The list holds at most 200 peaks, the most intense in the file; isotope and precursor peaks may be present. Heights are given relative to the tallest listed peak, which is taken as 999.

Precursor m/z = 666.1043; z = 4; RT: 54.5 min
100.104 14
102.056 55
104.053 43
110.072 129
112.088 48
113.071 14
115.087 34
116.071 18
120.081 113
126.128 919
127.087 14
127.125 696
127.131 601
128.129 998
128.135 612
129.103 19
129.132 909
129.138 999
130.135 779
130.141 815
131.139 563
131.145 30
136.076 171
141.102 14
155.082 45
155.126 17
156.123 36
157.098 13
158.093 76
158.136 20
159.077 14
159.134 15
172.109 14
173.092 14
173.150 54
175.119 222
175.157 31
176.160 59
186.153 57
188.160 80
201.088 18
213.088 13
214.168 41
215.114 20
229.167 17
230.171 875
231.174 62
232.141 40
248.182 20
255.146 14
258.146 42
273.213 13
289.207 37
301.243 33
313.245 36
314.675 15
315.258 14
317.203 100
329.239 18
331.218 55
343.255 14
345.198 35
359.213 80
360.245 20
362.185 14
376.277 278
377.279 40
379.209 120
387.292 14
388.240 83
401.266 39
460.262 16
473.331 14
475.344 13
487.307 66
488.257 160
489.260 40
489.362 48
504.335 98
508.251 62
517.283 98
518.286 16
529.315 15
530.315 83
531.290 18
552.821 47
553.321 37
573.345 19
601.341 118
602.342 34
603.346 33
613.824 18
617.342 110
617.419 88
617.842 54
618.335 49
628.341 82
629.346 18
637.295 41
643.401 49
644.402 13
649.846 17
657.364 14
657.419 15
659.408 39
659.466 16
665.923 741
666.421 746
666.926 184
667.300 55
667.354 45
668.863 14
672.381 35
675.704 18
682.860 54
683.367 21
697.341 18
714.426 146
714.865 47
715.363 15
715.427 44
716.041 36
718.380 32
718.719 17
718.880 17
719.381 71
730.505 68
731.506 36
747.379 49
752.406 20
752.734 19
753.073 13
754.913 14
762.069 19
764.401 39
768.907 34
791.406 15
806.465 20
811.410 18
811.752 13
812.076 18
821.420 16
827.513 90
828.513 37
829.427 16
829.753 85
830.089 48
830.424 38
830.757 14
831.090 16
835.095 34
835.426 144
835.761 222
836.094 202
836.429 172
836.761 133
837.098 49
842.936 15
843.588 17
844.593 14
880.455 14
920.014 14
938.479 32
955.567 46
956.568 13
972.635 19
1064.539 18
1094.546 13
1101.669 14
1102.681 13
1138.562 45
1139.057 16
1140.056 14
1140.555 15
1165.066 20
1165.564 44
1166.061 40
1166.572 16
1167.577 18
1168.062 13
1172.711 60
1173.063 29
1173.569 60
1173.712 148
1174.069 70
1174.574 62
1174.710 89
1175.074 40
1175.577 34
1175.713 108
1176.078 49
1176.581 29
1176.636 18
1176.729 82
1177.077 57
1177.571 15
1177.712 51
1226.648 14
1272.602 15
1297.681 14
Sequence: [+229.1629]-SAETEK[+229.1629]EMATMK[+229.1629]EEFGR (firm, 99%)
Modified residues: a TMT 6/10/11-plex tag on the N-terminus, a TMT 6/10/11-plex tag on K6 and a TMT 6/10/11-plex tag on K12; Theoretical neutral mass: 2660.3758 Da; Cleavages seen: 15 of 16; Protein: Myosin-7 (Myh7, Q91Z83); Location: 842-858; Organism: Mus musculus; Observed mass: 2660.388 Da
Ion assignments: 102.056 [Imm-E] | 104.053 [Imm-M] | 112.088 [Imm-R-NH3] | 120.081 [Imm-F] | 126.128 [reporter ion] | 127.125 [reporter ion] | 127.131 [reporter ion] | 128.129 [reporter ion] | 128.135 [reporter ion] | 129.132 [reporter ion] | 129.138 [reporter ion] | 130.135 [reporter ion] | 130.141 [reporter ion] | 131.139 [reporter ion] | 131.145 [reporter ion] | 158.093 [y1-NH3] | 175.119 [y1] | 215.114 [y2-NH3] | 230.171 [intact tag] | 231.174 [intact tag M+1] | 232.141 [y2] | 289.207 [a1] | 317.203 [b1] | 360.245 [a2] | 362.185 [y3-NH3] | 379.209 [y3] | 388.240 [b2] | 508.251 [y4] | 517.283 [b3] | 518.286 [b3 M+1] | 552.821 [b6^2] | 553.321 [b6^2 M+1] | 613.824 [y8^2] | 617.342 [b7^2] | 617.842 [b7^2 M+1] | 618.335 [b4] | 637.295 [y5] | 675.704 [b12^3] | 682.860 [b8^2] | 683.367 [b8^2 M+1] | 714.865 [y10^2] | 715.363 [y10^2 M+1] | 718.380 [b9^2] | 718.880 [b9^2 M+1] | 719.381 [a5] | 747.379 [b5] | 768.907 [b10^2] | 1064.539 [y14-NH3^2] | 1226.648 [y8] | 1297.681 [y9]

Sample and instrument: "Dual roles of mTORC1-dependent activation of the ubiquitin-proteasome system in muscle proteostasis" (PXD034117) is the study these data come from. Sample origin: Mus musculus. Sample details: material: skeletal muscle. Peptides were produced with trypsin as the protease. For these measurements the instrument was Q Exactive HF.